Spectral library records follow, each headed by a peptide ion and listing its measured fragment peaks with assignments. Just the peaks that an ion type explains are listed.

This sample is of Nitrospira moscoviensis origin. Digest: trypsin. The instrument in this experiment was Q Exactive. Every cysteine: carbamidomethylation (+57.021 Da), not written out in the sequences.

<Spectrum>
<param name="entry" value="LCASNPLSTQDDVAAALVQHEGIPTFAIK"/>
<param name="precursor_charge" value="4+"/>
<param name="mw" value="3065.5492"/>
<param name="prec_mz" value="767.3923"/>
<Mz>211.143 212.102 214.117 230.112 260.196 273.118 274.122 286.137 298.175 327.201 331.232 345.157 359.115 417.213 432.181 433.148 528.224 529.208 546.229 556.807 643.284 676.399 739.340 756.369 762.421 797.949 833.467 833.967 846.506 931.497 975.537 1112.594 1156.073 1223.628 1240.659 1339.728</Mz>
<RelativeIntensity>16 14 24 13 32 11 46 11 11 13 17 17 15 18 12 11 25 26 100 13 26 91 16 18 12 29 30 35 17 10 18 40 10 15 19 18</RelativeIntensity>
<ann>"int. PL" "int. NP" "int. AAA" "int. TQ" "y2" "int. ASN" "b2" "int. DVA" "int. PLS" "int. AAAL" "y3" "b3" "int. QDD" "int. PTFA" "b4" "int. CASN" "b5-H2O" "b5-NH3" "b5" "y10++" "b6" "y6" "b7-NH3" "b7" "y14++" "y15++" "y16++" "y16++ isotope" "y8" "y18-H2O++" "y9" "y10" "y22++" "y11-NH3" "y11" "y12"</ann>
</Spectrum>
Match confidence: 0.99

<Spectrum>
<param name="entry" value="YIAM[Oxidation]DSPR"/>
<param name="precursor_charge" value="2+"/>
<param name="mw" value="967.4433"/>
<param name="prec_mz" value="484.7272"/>
<Mz>70.066 86.097 136.075 158.091 175.119 249.158 272.169 277.155 359.201 474.228 557.264 628.304 692.296</Mz>
<RelativeIntensity>87 100 97 8 32 79 7 10 17 13 11 48 27</RelativeIntensity>
<ann>"immonium P" "immonium L/I" "immonium Y" "y1-NH3" "y1" "a2" "y2" "b2" "y3" "y4" "y5-CH4SO" "y6-CH4SO" "y6"</ann>
</Spectrum>
Match confidence: 0.99

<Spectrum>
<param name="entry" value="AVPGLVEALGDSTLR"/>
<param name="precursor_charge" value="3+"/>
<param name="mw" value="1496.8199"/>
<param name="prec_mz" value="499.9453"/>
<Mz>143.117 158.092 171.112 175.118 268.163 288.201 367.233 476.280 496.271 567.308 591.311 648.329 761.401 832.444 961.481 1060.558</Mz>
<RelativeIntensity>100 12 35 63 42 14 18 52 14 34 16 74 11 12 19 11</RelativeIntensity>
<ann>"a2" "y1-NH3" "b2" "y1" "b3" "y2" "int. VPGL" "y4" "int. PGLVE" "int. PGLVEA" "y5" "y6" "y7" "y8" "y9" "y10"</ann>
</Spectrum>
Match confidence: 0.99

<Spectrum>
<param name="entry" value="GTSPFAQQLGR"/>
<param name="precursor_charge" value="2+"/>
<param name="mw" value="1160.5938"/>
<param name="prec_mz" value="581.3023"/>
<Mz>84.045 86.097 101.071 120.081 131.081 141.065 157.097 158.092 159.076 175.118 185.091 200.103 217.132 228.098 232.140 245.128 316.166 345.222 458.752 473.285 601.334 672.378 819.442 916.495</Mz>
<RelativeIntensity>9 44 7 21 100 17 14 7 93 25 20 10 38 23 15 20 9 13 34 14 19 63 52 33</RelativeIntensity>
<ann>"immonium Q-NH3" "immonium L/I" "immonium Q" "immonium F" "a2" "b2-H2O" "int. SP-CO" "y1-NH3" "b2" "y1" "int. SP" "int. AQ" "int. PF-CO" "b3-H2O" "y2" "int. PF" "int. PFA" "y3" "y8++" "y4" "y5" "y6" "y7" "y8"</ann>
</Spectrum>
Match confidence: 0.99